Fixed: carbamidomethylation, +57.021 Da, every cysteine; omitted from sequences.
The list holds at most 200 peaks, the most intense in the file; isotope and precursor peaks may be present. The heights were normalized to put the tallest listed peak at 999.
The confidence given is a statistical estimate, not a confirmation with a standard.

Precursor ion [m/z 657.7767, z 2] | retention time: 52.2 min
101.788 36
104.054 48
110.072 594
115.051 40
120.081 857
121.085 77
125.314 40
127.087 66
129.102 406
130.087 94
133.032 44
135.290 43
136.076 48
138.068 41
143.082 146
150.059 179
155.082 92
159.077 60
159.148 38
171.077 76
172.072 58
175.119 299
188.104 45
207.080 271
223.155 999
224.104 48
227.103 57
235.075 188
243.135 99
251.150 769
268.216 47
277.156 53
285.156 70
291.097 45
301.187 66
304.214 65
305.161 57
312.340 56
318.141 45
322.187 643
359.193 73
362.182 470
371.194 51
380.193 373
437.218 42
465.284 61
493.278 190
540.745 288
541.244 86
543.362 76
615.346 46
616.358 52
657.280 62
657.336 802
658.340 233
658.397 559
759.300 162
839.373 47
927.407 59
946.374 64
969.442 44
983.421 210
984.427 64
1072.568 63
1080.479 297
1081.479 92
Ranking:
- M(+15.99)SPGSCLEDFR (0.99)
Modifications: oxidation on M1 | Elemental formula: C53H83N15O20S2 | Error: +0.6 ppm | Share of listed intensity explained: 31% | Cleavages seen: 6 of 10 | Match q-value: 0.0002 | Source protein: Collagen alpha-4(IV) chain (COL4A4, P53420) | Taxon: Homo sapiens | Stretches of unproven order: M1-S2, G4-S5, C6-E8
Annotated peaks: Imm-M (104.054); Imm-F (120.081); Imm-F isotope (121.085); b2-CH4SO+ (171.077); y1+ (175.119); a2+ (207.080); b2+ (235.075); y2-NH3+ (305.161); y2+ (322.187); y3+ (437.218); y9++ (540.745); y9++ isotope (541.244); y6+ (839.373); y8+ (983.421); y8+ isotope (984.427); y9+ (1080.479); y9+ isotope (1081.479)

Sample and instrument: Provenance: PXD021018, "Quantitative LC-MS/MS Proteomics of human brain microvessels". Sample origin: Homo sapiens. Label-free quantitative proteomics of microvessels isolated from human brain samples to measure drug-metabolizing enzymes, transporters and other proteins for use in physiologically based pharmacokinetic models. The samples are individual donor brains. Experimental condition: material: brain microvessels; extract: tryptic peptides (FASP). Digestion protease: trypsin. Instrument used: Q Exactive HF. Fragmentation used: HCD.